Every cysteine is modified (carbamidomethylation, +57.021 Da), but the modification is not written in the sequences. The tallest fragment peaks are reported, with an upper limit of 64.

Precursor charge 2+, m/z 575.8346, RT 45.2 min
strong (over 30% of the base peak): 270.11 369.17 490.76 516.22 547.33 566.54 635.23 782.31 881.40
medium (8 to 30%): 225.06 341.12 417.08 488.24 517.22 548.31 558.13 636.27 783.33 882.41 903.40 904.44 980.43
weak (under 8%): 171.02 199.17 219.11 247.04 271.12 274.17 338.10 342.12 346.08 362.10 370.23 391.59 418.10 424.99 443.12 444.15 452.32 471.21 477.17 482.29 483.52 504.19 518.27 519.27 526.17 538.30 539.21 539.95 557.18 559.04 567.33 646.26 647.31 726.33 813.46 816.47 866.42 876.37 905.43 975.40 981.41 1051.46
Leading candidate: VAVVFPLSYR
Conf.: 99%
Formula: C56H87N13O13
Theoretical neutral mass: 1149.6546 Da
Intensity explained: 72%
Bond coverage: 8 of 9
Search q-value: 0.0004
Termini: one end was not made by the enzyme
Marked peaks: 171.02 (b2), 270.11 (b3), 338.10 (y2), 341.12 (a4), 369.17 (b4), 370.23 (b4 13C), 391.59 (y6^2), 424.99 (y3), 488.24 (a5), 490.76 (y8^2), 516.22 (b5), 517.22 (b5 13C), 526.17 (y9^2), 538.30 (y4), 566.54 (prec-18^2), 635.23 (y5), 636.27 (y5 13C), 726.33 (b7), 782.31 (y6), 783.33 (y6 13C), 813.46 (b8), 881.40 (y7), 882.41 (y7 13C), 980.43 (y8), 981.41 (y8 13C)

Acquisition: The sample: run type: standard; material: synthetic tryptic peptide pool. The peptide ions were fragmented by CID; the mass spectrometer was Orbitrap Fusion ETD. Fragment tolerance: 0.5 m/z. No biological sample was used; the peptides were synthesised.